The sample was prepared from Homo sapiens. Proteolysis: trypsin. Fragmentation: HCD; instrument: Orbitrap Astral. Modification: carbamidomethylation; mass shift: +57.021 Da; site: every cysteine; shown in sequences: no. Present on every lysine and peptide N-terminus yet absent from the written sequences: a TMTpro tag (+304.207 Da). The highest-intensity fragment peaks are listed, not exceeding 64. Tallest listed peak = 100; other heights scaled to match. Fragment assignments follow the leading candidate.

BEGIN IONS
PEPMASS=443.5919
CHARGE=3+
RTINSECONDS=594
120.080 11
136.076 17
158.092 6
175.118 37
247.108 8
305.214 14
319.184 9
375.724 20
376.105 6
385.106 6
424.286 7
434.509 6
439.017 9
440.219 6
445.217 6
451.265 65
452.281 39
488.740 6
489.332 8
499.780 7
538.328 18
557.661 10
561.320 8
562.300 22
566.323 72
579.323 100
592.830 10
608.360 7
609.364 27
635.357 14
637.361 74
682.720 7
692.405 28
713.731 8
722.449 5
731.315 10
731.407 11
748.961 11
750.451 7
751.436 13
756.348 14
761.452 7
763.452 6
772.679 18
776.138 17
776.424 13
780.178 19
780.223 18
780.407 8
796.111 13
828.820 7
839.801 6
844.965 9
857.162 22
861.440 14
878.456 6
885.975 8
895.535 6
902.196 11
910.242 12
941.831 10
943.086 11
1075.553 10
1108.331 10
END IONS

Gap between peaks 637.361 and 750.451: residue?
A difference of 113.090 is observed; it matches leucine or isoleucine (L/I), residue mass 113.084.

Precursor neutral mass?
Multiplying (m/z − 1.00728) by 3 gives a neutral mass of 1327.754 Da.

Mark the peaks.
y1 at 175.12, y3 at 451.27, y4 at 579.32, y5 at 692.41, b1 at 452.28, b2 at 566.32, b3 at 637.36, b4 at 750.45, y1-NH3 at 158.09, y4-NH3 at 562.30, a1 at 424.29, a2 at 538.33, a3 at 609.36, a4 at 722.45, imm(F) at 120.08, imm(Y) at 136.08, whole tag at 305.21

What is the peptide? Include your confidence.
FNALQYLR
Probability correct: 99%
Alternatives: none in contention